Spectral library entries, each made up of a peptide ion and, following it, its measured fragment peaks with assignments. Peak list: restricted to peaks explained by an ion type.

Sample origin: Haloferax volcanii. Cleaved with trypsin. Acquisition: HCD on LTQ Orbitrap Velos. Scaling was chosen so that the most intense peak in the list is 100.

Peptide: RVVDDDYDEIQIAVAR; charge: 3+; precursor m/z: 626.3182
102.055 ... 21 [E immonium]
136.076 ... 52 [Y immonium]
175.119 ... 29 [y1]
246.154 ... 17 [y2]
345.226 ... 11 [y3]
355.245 ... 16 [b3]
416.261 ... 56 [y4]
470.274 ... 24 [b4]
529.348 ... 55 [y5]
585.300 ... 27 [b5]
657.406 ... 83 [y6]
700.328 ... 99 [b6]
770.485 ... 25 [y7]
978.418 ... 100 [b8]
1079.470 ... 24 [a9]
1107.455 ... 56 [b9]
Est. probability: 99%